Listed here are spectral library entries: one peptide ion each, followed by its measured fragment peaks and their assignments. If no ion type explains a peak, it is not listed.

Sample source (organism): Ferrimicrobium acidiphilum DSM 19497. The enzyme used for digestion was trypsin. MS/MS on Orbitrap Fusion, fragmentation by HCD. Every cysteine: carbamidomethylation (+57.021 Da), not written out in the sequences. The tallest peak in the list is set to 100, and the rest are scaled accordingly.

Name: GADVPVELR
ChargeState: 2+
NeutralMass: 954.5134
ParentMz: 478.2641
data:
  101.071: 3  # a2
  129.065: 7  # b2
  175.119: 3  # y1
  244.092: 34  # b3
  288.203: 5  # y2
  307.188: 16  # y5++
  315.166: 14  # a4
  343.161: 5  # b4
  417.246: 2  # y3
  516.315: 2  # y4
  595.361: 2  # y5-H2O
  613.368: 100  # y5
  712.437: 5  # y6
  827.462: 9  # y7
How sure: 99%

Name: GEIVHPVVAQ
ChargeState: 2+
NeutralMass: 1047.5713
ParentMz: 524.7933
data:
  110.071: 14  # imm(H)
  130.050: 50  # y1-NH3
  147.076: 100  # y1
  159.077: 8  # a2
  187.071: 8  # b2
  197.129: 10  # internal PV
  201.087: 21  # y2-NH3
  215.141: 12  # internal EI-CO
  218.114: 50  # y2
  243.135: 8  # internal EI
  300.156: 13  # b3
  350.217: 11  # internal IVH
  433.258: 10  # internal VHPV
  508.292: 20  # a5
  513.302: 10  # y5
  536.285: 56  # b5
  633.341: 10  # b6
  732.408: 43  # b7
  803.484: 22  # a8
  831.476: 79  # b8
  862.525: 10  # y8
  902.512: 62  # b9
How sure: 99%

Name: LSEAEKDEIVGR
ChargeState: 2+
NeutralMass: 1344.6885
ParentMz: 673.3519
data:
  173.129: 6  # a2
  175.119: 4  # y1
  183.113: 7  # b2-H2O
  201.088: 5  # internal EA
  201.124: 12  # b2
  232.141: 16  # y2
  288.121: 4  # internal SEA
  312.156: 18  # b3-H2O
  330.167: 10  # b3
  331.211: 12  # y3
  373.210: 4  # a4
  401.206: 11  # b4
  408.732: 4  # y7++
  417.164: 9  # internal SEAE
  444.295: 16  # y4
  473.256: 6  # y8++
  502.257: 6  # a5
  508.774: 34  # y9++
  512.235: 6  # b5-H2O
  530.248: 12  # b5
  564.292: 25  # y10-H2O++
  573.300: 48  # y10++
  607.807: 9  # y11-H2O++
  616.812: 100  # y11++
  658.346: 6  # b6
  664.350: 65  # prec-H2O++
  688.365: 49  # y6
  773.369: 12  # b7
  816.462: 70  # y7
  902.415: 10  # b8
  945.503: 47  # y8
  1015.501: 10  # b9
  1016.537: 45  # y9
  1114.557: 8  # b10
  1145.584: 26  # y10
  1232.625: 11  # y11
How sure: 99%

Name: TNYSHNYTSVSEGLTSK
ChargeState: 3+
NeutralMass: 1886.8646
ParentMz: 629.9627
data:
  216.098: 16  # b2
  335.191: 12  # y3
  491.209: 10  # b8++
  505.300: 30  # y5
  525.719: 10  # b9-H2O++
  634.343: 25  # y6
  711.857: 9  # y13++
  721.376: 100  # y7
  755.360: 11  # y14++
  820.439: 20  # y8
  836.897: 19  # y15++
  837.399: 22  # y15++ isotope
  907.477: 40  # y9
  1008.528: 16  # y10
  1050.433: 23  # b9-H2O
  1068.453: 13  # b9
How sure: 99%

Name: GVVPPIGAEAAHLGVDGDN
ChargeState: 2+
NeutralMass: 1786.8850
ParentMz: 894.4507
data:
  157.097: 2  # b2
  211.144: 2  # internal PI
  256.165: 3  # b3
  308.197: 2  # internal PPI
  420.134: 1  # y4
  563.354: 1  # b6
  576.231: 1  # y6
  689.309: 2  # y7
  718.353: 2  # y15++
  757.864: 3  # y16-H2O++
  758.361: 10  # y16-NH3++
  766.872: 100  # y16++
  816.413: 4  # y17++
  826.371: 1  # y8
  968.433: 1  # y10
  1097.484: 1  # y11
  1168.530: 1  # y12
  1225.542: 6  # y13
  1435.681: 8  # y15
  1515.709: 2  # y16-NH3
  1532.734: 13  # y16
How sure: 99%